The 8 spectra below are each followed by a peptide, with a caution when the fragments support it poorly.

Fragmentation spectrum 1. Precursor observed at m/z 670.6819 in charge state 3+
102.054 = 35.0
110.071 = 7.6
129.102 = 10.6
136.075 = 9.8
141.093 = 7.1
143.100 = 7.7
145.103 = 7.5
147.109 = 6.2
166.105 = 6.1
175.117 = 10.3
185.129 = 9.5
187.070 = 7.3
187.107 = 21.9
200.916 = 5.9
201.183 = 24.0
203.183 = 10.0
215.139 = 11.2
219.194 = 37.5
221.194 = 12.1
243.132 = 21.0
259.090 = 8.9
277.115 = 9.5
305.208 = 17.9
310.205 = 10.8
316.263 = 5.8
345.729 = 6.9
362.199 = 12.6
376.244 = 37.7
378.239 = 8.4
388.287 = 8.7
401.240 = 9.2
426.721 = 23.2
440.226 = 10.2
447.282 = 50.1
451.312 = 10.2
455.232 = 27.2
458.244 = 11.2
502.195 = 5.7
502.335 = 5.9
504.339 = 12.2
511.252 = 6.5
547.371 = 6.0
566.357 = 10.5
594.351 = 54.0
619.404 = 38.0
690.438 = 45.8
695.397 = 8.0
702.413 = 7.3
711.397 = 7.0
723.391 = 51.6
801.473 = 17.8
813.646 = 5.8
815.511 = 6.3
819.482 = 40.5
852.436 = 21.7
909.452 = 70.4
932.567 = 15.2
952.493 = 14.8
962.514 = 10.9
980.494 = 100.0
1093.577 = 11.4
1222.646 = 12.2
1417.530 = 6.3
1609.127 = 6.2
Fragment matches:
mz,ion
376.244,b1
447.282,b2
594.351,b3
723.391,b4
852.436,b5
909.452,b6
980.494,b7
1093.577,b8
187.107,y2-98
619.404,y3-98
310.205,y3-98^2
690.438,y4-98
345.729,y4-98^2
819.482,y5-98
932.567,y6-98
566.357,a3
695.397,a4
952.493,a7
185.129,int(AL)
187.070,int(EG)
215.139,int(LE-28)
243.132,int(LE)
259.090,int(EE)
277.115,int(FE)
504.339,int(AK[iTRAQ8plex])
102.054,Imm-E
305.208,tag ion
Leading candidate: [iTRAQ8plex]-AAFEEGALEAK[iTRAQ8plex]S[Phospho]V
Probability: 0.99
Monoisotopic mass: 2009.0332 Da
Precursor error: -4.6 ppm
Explained intensity: 65%
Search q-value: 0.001
Precursor neutral mass: 2009.024 Da

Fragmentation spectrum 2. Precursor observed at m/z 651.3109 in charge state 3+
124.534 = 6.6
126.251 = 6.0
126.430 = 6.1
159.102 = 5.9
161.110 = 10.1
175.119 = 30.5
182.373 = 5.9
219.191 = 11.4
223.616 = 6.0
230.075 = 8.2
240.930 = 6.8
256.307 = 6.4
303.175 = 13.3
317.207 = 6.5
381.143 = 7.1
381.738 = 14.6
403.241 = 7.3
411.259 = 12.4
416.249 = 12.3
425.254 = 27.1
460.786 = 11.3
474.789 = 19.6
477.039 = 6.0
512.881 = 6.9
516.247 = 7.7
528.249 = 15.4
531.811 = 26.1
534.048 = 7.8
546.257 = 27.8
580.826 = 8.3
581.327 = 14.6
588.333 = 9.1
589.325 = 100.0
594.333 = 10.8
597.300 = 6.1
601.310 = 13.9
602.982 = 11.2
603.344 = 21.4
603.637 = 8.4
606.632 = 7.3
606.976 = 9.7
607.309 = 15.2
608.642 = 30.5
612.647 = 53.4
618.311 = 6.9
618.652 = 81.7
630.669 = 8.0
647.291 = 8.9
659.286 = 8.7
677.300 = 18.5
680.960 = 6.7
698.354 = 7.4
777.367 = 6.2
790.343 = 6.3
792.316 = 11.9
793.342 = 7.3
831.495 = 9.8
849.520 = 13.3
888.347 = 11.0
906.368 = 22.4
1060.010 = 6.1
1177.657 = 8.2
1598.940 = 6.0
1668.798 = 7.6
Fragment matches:
mz,ion
175.119,y1
303.175,y2
381.738,b4^2
849.520,b5
425.254,b5^2
474.789,b6^2
531.811,b7^2
1177.657,b8
589.325,b8^2
698.354,b10^2
546.257,y5-98
677.300,y6-98
792.316,y7-98
906.368,y8-98
831.495,b5-18
416.249,b5-18^2
618.652,parent-98^3
230.075,int(ND)
Leading candidate: [iTRAQ8plex]-RSLTSVNDMSSS[Phospho]QR
Probability: 0.65
Alternative assignments: [iTRAQ8plex]-RSLTSVNDMSS[Phospho]SQR (0.25); [iTRAQ8plex]-RSLTSVNDMS[Phospho]SSQR (0.10)
Too few site-determining ions to place the modification firmly.
Precursor neutral mass: 1950.911 Da

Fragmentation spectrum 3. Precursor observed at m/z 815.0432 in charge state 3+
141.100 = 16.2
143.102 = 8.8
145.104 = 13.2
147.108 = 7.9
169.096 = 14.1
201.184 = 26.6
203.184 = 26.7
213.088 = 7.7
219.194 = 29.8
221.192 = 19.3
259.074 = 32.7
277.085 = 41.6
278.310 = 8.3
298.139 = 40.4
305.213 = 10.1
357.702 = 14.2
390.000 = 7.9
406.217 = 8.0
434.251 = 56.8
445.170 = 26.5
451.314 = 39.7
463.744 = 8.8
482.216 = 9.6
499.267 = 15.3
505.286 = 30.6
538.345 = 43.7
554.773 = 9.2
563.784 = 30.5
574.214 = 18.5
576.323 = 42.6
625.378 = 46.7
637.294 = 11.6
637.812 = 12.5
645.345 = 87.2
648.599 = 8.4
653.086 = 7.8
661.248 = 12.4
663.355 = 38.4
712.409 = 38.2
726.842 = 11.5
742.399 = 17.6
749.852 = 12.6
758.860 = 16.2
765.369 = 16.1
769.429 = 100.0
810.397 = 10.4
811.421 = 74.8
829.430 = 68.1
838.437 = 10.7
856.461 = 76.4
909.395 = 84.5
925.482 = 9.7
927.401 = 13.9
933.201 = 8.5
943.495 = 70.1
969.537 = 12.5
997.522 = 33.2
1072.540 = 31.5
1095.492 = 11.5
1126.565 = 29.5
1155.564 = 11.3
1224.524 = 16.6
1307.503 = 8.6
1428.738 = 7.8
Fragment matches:
mz,ion
451.314,y1
538.345,y2
625.378,y3
712.409,y4
769.429,y5
856.461,y6
943.495,y7
1072.540,y8
758.860,y12^2
434.251,b1
505.286,b2
576.323,b3
663.355,b4
927.401,b6
1095.492,b8
1224.524,b9
925.482,y7-18
1155.564,y9-64
749.852,y12-18^2
645.345,b4-18
742.399,b5-18
829.430,b6-98
909.395,b6-18
997.522,b8-98
1126.565,b9-98
141.100,int(PA-28)
169.096,int(PA)
259.074,int(EM[Oxidation]-18)
277.085,int(EM[Oxidation])
298.139,int(PAE)
445.170,int(PAEM[Oxidation])
574.214,int(PAEM[Oxidation]E)
661.248,int(PAEM[Oxidation]ES)
Leading candidate: [iTRAQ8plex]-EAASPS[Phospho]PAEM[Oxidation]ESSGSSSK[iTRAQ8plex]
Probability: 0.65
Alternative assignments: [iTRAQ8plex]-EAAS[Phospho]PSPAEM[Oxidation]ESSGSSSK[iTRAQ8plex] (0.35)
Too few site-determining ions to place the modification firmly.
Precursor neutral mass: 2442.108 Da

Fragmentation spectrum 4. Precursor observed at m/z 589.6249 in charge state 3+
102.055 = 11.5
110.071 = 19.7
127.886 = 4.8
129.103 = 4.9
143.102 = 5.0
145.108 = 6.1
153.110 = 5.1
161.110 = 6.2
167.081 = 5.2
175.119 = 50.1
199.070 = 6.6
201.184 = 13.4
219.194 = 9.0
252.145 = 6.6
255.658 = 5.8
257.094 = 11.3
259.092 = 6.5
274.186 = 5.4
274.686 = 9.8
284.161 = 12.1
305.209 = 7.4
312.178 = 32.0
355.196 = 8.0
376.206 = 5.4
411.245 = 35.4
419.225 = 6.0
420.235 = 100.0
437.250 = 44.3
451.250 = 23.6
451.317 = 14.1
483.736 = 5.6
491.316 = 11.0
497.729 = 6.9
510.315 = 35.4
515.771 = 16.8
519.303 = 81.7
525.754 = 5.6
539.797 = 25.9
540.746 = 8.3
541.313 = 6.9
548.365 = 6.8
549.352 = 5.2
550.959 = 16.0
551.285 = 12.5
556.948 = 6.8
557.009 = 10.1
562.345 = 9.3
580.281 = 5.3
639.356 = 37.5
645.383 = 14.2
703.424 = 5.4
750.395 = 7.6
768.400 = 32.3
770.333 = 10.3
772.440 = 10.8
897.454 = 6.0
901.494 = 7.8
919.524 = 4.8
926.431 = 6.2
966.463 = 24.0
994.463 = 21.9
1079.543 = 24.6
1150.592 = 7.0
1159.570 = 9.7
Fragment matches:
mz,ion
175.119,y1
312.178,y2
411.245,y3
510.315,y4
255.658,y4^2
639.356,y5
768.400,y6
897.454,y7
420.235,b1
519.303,b2
703.424,b4
750.395,y6-18
966.463,y8-98
483.736,y8-98^2
1079.543,y9-98
1150.592,y10-98
772.440,b5-98
901.494,b6-98
1159.570,b8-98
491.316,a2
562.345,a3
259.092,int(EE)
102.055,Imm-E
110.071,Imm-H
Leading candidate: [iTRAQ8plex]-DVALS[Phospho]EEEVVHR
Probability: 0.99
Monoisotopic mass: 1765.8554 Da
Precursor error: -1.5 ppm
Explained intensity: 58%
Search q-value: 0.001
Precursor neutral mass: 1765.853 Da

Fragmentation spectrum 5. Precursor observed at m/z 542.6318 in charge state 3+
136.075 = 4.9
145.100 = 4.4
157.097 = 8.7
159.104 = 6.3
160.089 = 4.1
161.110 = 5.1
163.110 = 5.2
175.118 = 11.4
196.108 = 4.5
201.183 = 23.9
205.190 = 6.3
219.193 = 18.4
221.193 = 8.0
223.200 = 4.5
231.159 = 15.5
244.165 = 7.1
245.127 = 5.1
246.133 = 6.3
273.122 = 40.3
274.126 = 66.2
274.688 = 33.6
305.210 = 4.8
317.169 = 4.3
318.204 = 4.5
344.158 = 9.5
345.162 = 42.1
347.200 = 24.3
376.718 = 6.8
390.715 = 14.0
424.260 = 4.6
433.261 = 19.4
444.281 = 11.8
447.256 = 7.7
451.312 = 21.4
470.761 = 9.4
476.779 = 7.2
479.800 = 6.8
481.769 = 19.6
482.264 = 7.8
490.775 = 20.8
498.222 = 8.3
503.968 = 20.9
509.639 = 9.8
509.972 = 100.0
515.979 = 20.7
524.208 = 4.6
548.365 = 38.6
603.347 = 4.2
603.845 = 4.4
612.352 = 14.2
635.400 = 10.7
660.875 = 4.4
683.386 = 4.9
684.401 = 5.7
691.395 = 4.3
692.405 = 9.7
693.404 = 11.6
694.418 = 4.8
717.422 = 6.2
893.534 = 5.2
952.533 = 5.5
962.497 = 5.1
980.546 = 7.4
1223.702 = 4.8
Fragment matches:
mz,ion
451.312,y1
548.365,y2
274.688,y2^2
635.400,y3
318.204,y3^2
231.159,b1^2
347.200,b3-98^2
390.715,b4-98^2
447.256,b5-98^2
980.546,b6-98
490.775,b6-98^2
509.972,parent-98^3
136.075,Imm-Y
305.210,tag ion
Leading candidate: [iTRAQ8plex]-RYS[Phospho]SLSPK[iTRAQ8plex]
Probability: 0.95
Monoisotopic mass: 1624.8799 Da
Precursor error: -3.9 ppm
Explained intensity: 36%
Precursor neutral mass: 1624.874 Da

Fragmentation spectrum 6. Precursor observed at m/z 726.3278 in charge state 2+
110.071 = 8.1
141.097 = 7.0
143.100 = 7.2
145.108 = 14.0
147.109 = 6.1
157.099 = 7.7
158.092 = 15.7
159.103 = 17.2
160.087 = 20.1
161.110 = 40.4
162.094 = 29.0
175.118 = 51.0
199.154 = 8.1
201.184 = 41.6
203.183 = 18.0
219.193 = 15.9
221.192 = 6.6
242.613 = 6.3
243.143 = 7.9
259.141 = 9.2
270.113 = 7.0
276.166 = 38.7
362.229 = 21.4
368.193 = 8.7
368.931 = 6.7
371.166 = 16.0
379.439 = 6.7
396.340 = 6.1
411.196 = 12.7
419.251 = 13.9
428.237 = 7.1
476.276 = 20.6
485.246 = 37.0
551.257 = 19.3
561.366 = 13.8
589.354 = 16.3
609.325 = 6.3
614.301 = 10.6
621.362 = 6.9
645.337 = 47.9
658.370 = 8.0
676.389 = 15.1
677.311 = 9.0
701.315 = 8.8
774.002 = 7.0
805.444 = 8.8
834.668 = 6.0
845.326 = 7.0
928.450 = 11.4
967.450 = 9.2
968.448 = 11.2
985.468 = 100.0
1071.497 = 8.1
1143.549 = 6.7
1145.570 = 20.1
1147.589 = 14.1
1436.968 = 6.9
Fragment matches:
mz,ion
175.118,y1
276.166,y2
362.229,b1
419.251,b2
476.276,b3
589.354,b4
676.389,b5
805.444,b6
158.092,y1-17
259.141,y2-17
658.370,b5-18
561.366,a4
Leading candidate: [iTRAQ8plex]-GGGLSEGM[Oxidation]S[Phospho]TR
Probability: 0.95
Monoisotopic mass: 1450.6430 Da
Precursor error: -1.4 ppm
Explained intensity: 25%
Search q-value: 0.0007
Precursor neutral mass: 1450.641 Da

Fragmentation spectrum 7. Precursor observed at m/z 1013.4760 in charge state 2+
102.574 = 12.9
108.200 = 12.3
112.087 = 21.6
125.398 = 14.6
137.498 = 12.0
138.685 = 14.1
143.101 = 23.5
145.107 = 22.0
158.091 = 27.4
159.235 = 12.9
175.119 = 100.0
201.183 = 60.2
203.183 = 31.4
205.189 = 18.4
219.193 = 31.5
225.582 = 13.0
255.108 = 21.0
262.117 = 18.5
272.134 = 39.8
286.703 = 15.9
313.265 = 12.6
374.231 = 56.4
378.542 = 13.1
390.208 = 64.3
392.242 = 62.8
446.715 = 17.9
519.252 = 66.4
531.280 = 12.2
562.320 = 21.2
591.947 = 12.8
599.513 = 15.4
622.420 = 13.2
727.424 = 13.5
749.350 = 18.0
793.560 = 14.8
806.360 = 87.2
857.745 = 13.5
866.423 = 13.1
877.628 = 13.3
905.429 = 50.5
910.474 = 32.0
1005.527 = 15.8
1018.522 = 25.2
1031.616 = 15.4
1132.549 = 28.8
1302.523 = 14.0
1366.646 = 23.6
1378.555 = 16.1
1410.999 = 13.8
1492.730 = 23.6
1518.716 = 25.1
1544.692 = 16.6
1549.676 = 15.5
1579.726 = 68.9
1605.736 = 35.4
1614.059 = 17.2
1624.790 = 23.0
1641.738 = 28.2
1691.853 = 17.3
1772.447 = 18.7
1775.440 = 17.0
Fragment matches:
mz,ion
175.119,y1
390.208,y3
519.252,y4
749.350,y6
806.360,y7
905.429,y8
1018.522,y9
1132.549,y10
1366.646,y12
392.242,b1
158.091,y1-17
272.134,y2-17
562.320,b3-98
910.474,b6-98
262.117,int(FN)
112.087,Imm-R-17
Leading candidate: [iTRAQ8plex]-STS[Phospho]SFNLVGTEETNR
Probability: 0.80
Alternative assignments: [iTRAQ8plex]-S[Phospho]TSSFNLVGTEETNR (0.10); [iTRAQ8plex]-ST[Phospho]SSFNLVGTEETNR (0.05)
Too few site-determining ions to place the modification firmly.
Precursor neutral mass: 2024.937 Da

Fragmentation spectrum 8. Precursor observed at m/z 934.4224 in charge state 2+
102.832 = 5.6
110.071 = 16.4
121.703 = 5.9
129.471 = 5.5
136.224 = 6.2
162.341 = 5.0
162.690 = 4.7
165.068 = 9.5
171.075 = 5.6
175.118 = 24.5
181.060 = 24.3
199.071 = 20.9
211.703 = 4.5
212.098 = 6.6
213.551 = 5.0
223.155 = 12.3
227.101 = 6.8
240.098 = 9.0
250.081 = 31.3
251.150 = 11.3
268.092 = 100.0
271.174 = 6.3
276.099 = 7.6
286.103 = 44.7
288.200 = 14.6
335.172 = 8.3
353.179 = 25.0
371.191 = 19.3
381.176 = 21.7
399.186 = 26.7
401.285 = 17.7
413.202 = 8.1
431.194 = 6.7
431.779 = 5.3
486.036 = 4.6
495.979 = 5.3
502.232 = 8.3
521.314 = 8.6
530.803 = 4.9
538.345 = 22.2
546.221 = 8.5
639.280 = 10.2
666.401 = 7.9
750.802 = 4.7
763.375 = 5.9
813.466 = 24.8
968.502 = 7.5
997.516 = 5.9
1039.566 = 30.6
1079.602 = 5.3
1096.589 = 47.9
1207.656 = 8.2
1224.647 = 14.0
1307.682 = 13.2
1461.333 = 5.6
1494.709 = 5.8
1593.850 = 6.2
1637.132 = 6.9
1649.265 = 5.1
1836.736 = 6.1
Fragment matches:
mz,ion
175.118,y1
288.200,y2
401.285,y3
538.345,y4
666.401,y5
813.466,y6
1039.566,y8
1096.589,y9
1224.647,y10
271.174,y2-17
521.314,y4-17
1307.682,y11-64
199.071,b2-18
286.103,b3-98
399.186,b4-98
546.221,b5-98
223.155,int(HI-28)
227.101,int(PE)
251.150,int(HI)
276.099,int(M[Oxidation]Q)
110.071,Imm-H
Leading candidate: [Acetyl]-SSS[Phospho]LM[Oxidation]QGPEFQHILR
Probability: 0.40
Alternative assignments: [Acetyl]-SS[Phospho]SLM[Oxidation]QGPEFQHILR (0.40); [Acetyl]-S[Phospho]SSLM[Oxidation]QGPEFQHILR (0.15)
Too few site-determining ions to place the modification firmly.
Precursor neutral mass: 1866.830 Da

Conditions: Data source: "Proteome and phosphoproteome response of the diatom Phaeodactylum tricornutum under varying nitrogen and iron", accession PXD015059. Sample origin: Phaeodactylum tricornutum. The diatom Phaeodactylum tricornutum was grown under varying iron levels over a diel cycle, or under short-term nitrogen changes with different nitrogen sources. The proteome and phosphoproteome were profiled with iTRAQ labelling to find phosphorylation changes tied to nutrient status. Protease used: trypsin. Data acquired on LTQ Orbitrap Velos.